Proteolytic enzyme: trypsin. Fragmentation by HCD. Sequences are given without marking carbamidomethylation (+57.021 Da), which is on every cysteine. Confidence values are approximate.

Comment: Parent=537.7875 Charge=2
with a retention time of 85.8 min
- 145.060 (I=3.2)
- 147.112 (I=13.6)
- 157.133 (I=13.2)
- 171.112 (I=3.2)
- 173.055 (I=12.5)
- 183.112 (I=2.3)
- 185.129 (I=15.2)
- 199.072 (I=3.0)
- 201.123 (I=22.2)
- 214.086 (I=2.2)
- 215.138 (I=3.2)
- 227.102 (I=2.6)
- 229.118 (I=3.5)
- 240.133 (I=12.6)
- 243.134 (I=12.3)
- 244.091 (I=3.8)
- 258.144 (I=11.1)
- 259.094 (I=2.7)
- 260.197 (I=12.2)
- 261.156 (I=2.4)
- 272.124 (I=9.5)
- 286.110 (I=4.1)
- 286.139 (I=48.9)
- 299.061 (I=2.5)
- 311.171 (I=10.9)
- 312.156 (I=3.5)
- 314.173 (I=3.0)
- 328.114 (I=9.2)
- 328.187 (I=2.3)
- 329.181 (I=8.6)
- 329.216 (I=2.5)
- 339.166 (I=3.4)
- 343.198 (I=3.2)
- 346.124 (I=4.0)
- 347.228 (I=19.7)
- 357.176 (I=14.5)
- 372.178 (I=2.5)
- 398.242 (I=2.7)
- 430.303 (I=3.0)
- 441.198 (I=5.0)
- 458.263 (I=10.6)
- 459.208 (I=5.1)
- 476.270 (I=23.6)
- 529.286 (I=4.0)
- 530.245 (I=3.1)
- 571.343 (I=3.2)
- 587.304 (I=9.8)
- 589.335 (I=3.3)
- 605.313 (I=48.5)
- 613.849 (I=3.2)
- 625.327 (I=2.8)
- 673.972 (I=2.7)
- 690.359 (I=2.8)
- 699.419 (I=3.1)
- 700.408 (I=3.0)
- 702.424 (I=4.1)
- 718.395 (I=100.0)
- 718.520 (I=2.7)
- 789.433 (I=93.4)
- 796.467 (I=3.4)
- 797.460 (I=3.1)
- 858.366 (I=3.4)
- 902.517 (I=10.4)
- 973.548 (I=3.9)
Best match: GDLALEESLK, 99%
Modified residues: none
Molecular formula: C46H79N11O18
Matched intensity: 81%
Bonds covered: 8 of 9
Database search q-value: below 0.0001
Organism: Bdellovibrio bacteriovorus
Neutral mass: 1073.560 Da
Ions assigned: 145.060 -> a2 | 147.112 -> y1 | 157.133 -> internal LA-CO | 173.055 -> b2 | 183.112 -> internal SL-H2O | 185.129 -> internal LA | 201.123 -> internal SL | 215.138 -> internal LE-CO | 229.118 -> internal DL | 243.134 -> internal LE | 258.144 -> a3 | 260.197 -> y2 | 286.139 -> b3 | 314.173 -> internal ALE | 328.114 -> internal EES-H2O | 329.181 -> a4 | 329.216 -> y3-H2O | 339.166 -> b4-H2O | 346.124 -> internal EES | 347.228 -> y3 | 357.176 -> b4 | 372.178 -> internal LEE | 458.263 -> y4-H2O | 459.208 -> internal LEES | 476.270 -> y4 | 587.304 -> y5-H2O | 605.313 -> y5 | 718.395 -> y6 | 789.433 -> y7 | 902.517 -> y8